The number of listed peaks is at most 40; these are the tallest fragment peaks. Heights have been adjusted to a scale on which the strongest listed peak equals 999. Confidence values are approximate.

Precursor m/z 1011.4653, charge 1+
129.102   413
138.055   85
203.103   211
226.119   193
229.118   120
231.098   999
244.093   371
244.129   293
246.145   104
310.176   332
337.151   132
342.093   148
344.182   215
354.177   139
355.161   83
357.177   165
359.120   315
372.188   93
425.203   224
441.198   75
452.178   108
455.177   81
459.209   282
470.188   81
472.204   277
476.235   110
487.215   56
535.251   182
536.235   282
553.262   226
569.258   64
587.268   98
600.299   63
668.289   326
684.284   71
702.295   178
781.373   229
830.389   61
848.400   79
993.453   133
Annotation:
| m/z | ion |
|---|---|
| 203.103 | a2 |
| 229.118 | int ID |
| 231.098 | b2 |
| 244.093 | int DQ |
| 244.129 | int DK |
| 310.176 | y2 |
| 344.182 | b3 |
| 357.177 | int IDQ |
| 359.120 | int DQD |
| 372.188 | int QDK |
| 425.203 | y3 |
| 441.198 | b4-H2O |
| 459.209 | b4 |
| 472.204 | int IDQD |
| 487.215 | int DQDK |
| 535.251 | y4-H2O |
| 536.235 | y4-NH3 |
| 553.262 | y4 |
| 569.258 | b5-H2O |
| 587.268 | b5 |
| 668.289 | y5 |
| 684.284 | b6-H2O |
| 702.295 | b6 |
| 781.373 | y6 |
| 830.389 | b7 |
| 993.453 | precursor-H2O |
Possible peptides:
- TEIDQDKY, near certain
PTMs: none
Elemental formula: C43H66N10O18
Precursor mass error: +2.3 ppm
Matched intensity: 76%
Cleavages seen: 6 of 7
Taxon: Homo sapiens
Order not fixed by the main ion series: T1-E2

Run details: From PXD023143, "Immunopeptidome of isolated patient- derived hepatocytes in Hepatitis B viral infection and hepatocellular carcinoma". Organism(s): Homo sapiens. Recorded for this sample: extract: HLA-I bound peptides (immunoprecipitation). The peptides under study were measured in the absence of a protease digestion step. How were the spectra acquired? On Orbitrap Fusion Lumos, using HCD.